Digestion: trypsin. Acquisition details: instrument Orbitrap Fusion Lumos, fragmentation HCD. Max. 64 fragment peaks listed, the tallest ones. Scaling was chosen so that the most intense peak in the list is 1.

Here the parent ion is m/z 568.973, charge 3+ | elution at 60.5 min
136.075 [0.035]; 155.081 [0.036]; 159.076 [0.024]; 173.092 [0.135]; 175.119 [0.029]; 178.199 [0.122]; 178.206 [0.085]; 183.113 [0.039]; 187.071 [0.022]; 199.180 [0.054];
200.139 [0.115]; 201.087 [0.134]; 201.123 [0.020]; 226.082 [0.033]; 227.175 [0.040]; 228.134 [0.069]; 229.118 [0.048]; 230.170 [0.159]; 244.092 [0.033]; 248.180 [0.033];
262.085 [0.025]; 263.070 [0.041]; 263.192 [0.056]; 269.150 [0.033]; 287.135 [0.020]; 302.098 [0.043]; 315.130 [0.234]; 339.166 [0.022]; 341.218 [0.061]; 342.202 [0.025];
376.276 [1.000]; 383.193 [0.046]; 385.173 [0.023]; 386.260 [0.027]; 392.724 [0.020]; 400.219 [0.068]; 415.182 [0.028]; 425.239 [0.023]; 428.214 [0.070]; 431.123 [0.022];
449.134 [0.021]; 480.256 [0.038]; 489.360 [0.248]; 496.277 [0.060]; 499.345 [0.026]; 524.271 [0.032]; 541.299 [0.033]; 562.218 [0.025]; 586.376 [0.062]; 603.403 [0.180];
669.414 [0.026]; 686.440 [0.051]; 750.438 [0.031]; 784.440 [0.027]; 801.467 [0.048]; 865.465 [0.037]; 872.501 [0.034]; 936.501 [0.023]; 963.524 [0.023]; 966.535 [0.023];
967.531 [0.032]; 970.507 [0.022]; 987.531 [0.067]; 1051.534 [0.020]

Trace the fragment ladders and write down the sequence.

In neutral form, the 3+ precursor at m/z 568.973 has a mass of 1703.897 Da.

Take water plus a proton (19.018) as the start and read the y series from the C-terminus:
y1 376.276: +357.258 = K(+229.16)
y2 489.360: +113.084 = L/I
y3 603.403: +114.043 = N
y4 750.438: +147.035 = M(+15.99)
y5 865.465: +115.027 = D
y6 936.501: +71.036 = A
y7 1051.534: +115.033 = D
From: last y ion; to: whole peptide (MH+); difference: 653.37 = an unassigned stretch

b-ion ladder, read starting at the N-terminus, from a single proton (1.007):
b2 201.087: +200.080 = perhaps A + E (order unknown)
b3 315.130: +114.043 = N
b4 428.214: +113.084 = L/I
b5 541.299: +113.085 = L/I

b 541.299 plus y 1051.534 differs from the neutral mass plus two protons by 113.08 = L/I

Putting the steps together: (200.080 Da)NLLLDADM[+15.9949]NLK[+229.1629]. This is not a full sequence. I and L are not distinguished.

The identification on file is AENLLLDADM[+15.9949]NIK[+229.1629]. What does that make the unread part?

AE accounts for the 200.080 gap (calc. 200.080).
Peptide mass: 1703.897 Da (calculated).

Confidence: 0.99
Identified fragments:
y1 376.276
y2 489.360
y3 603.403
y4 750.438
y5 865.465
y6 936.501
y7 1051.534
b2 201.087
b3 315.130
b4 428.214
b5 541.299
y3-NH3 586.376
y4-CH4SO 686.440
y5-CH4SO 801.467
y6-CH4SO 872.501
y7-CH4SO 987.531
b5-NH3 524.271
a2 173.092
a3 287.135
a4 400.219
int(DA-CO) 159.076
int(DA) 187.071
int(LL-CO) 199.180
int(NL-CO) 200.139
int(LD-CO) 201.123
int(EN-H2O) 226.082
int(LL) 227.175
int(NL) 228.134
int(LD) 229.118
int(EN) 244.092
int(M[+15.9949]N) 262.085
int(DM[+15.9949]) 263.070
int(DAD) 302.098
int(NLL) 341.218
int(LLD) 342.202
int(LDAD) 415.182
int(DADM[+15.9949]) 449.134
tag ion 230.170